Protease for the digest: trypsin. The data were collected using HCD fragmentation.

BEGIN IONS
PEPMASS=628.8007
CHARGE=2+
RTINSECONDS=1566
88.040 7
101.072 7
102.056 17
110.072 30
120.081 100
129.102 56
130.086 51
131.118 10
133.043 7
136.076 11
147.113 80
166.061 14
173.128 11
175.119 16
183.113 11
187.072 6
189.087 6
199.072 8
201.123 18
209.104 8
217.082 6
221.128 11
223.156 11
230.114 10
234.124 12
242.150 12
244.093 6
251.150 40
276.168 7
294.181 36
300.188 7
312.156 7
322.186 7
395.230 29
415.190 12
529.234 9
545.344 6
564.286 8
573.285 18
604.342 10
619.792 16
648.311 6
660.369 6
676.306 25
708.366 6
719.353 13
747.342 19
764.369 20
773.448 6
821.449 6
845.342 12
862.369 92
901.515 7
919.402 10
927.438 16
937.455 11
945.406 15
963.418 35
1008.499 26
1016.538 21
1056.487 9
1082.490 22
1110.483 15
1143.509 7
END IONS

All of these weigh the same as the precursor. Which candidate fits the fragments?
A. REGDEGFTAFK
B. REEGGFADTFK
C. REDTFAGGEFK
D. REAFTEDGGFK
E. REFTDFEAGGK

Select B (REEGGFADTFK).

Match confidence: secure, 99%
Annotation: immonium D 88.040 | immonium E 102.056 | immonium F 120.081 | y1-H2O+ 129.102 | y1-NH3+ 130.086 | y1+ 147.113 | int. EG 187.072 | int. DT-CO 189.087 | int. DT-H2O 199.072 | int. DT 217.082 | int. EGG 244.093 | y2+ 294.181 | y3+ 395.230 | b3+ 415.190 | b5+ 529.234 | precursor-H2O++ 619.792 | a6+ 648.311 | b6+ 676.306 | b7+ 747.342 | b8-NH3+ 845.342 | b8+ 862.369 | b9-H2O+ 945.406 | b9+ 963.418 | a10+ 1082.490 | b10+ 1110.483